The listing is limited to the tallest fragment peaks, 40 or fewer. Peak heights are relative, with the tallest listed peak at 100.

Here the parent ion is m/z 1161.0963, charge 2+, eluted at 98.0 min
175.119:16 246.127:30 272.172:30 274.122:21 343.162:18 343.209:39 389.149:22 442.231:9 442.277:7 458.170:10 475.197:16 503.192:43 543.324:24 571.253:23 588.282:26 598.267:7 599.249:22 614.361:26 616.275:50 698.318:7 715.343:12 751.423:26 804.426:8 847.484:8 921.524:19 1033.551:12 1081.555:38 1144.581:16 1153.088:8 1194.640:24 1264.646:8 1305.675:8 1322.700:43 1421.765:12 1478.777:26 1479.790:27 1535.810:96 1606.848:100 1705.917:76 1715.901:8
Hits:
#1 C[Carbamidomethyl]LDNIVAGGVQIC[Carbamidomethyl]GLHATVAPR - 99%
Modifications: carbamidomethylation on C1 and carbamidomethylation on C13
Molecular formula: C98H165N31O30S2
Intensity explained: 91%
Observed mass: 2320.178 Da
Order not fixed by the main ion series: C1-L2, G14-L15
Assignments: [(175.119, "y1"), (246.127, "a2"), (272.172, "y2"), (274.122, "b2"), (343.162, "int. LDN"), (343.209, "y3"), (389.149, "b3"), (442.231, "int. DNIV"), (442.277, "y4"), (475.197, "a4"), (503.192, "b4"), (543.324, "y5"), (588.282, "a5"), (598.267, "b5-H2O"), (599.249, "b5-NH3"), (614.361, "y6"), (616.275, "b5"), (698.318, "b6-NH3"), (715.343, "b6"), (751.423, "y7"), (847.484, "y8-NH3"), (921.524, "y9"), (1081.555, "y10"), (1194.640, "y11"), (1305.675, "y12-NH3"), (1322.700, "y12"), (1421.765, "y13"), (1478.777, "y14"), (1479.790, "y14 M+1"), (1535.810, "y15"), (1606.848, "y16"), (1705.917, "y17")]

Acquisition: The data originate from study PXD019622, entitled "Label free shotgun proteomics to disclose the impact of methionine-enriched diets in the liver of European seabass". Material from Dicentrarchus labrax was analysed. European seabass juveniles were fed plant-based diets with four dietary methionine levels (0.77%, 1%, 1.36% and 1.66% w/w; 1% is the reference diet) for 85 days in triplicate tanks. Liver proteomes of three fish per tank (nine per diet) were compared by label-free shotgun proteomics to assess the hepatic response to methionine supplementation. The peptides come from proteins digested with trypsin. Measured on Q Exactive.